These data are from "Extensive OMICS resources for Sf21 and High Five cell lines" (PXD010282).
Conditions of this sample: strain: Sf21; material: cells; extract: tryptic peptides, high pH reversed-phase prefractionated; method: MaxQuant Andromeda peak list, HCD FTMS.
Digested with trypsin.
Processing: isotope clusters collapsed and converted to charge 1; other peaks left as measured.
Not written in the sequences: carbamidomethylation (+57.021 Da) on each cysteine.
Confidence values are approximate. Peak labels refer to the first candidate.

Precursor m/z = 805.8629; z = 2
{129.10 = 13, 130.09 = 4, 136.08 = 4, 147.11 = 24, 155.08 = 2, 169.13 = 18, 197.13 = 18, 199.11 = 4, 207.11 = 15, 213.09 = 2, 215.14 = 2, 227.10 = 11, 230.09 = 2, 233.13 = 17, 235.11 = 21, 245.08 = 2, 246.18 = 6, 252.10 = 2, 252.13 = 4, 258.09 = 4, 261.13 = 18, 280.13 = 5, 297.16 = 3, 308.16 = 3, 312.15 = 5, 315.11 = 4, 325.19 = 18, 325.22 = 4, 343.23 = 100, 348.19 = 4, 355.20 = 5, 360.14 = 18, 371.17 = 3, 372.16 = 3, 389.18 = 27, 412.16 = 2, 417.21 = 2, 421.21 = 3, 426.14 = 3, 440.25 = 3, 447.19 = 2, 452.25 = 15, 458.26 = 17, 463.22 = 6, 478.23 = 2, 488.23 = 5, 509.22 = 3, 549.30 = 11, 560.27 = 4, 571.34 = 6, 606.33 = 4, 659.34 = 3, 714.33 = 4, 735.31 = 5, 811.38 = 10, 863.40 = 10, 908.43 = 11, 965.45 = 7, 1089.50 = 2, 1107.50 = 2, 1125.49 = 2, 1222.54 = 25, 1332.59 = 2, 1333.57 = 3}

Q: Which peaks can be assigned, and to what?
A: 197.13 = b2-CH4SO | 233.13 = a2 | 245.08 = y2-H2O | 252.13 = internal GPP | 261.13 = b2 | 315.11 = internal PCG | 325.19 = b3-CH4SO | 355.20 = internal PEK | 360.14 = y3 | 371.17 = b3-H2O | 372.16 = b3-NH3 | 389.18 = b3 | 412.16 = internal PCGP | 421.21 = internal PPPE | 452.25 = internal PPEK | 488.23 = y4 | 509.22 = internal PCGPP | 549.30 = internal PPPEK | 714.33 = y6 | 811.38 = y7 | 908.43 = y8 | 965.45 = y9 | 1125.49 = y10 | 1222.54 = y11 | 1332.59 = y12-H2O | 1333.57 = y12-NH3

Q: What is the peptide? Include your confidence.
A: M[Oxidation]LQPCGPPPEKPED (99%)

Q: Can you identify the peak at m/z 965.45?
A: Ion: y9. m/z: 965.45. Corresponds to the last 9 residues (GPPPEKPED), charge 1+.

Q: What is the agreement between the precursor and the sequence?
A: The error is -0.2 ppm relative to the theoretical m/z of 805.8631.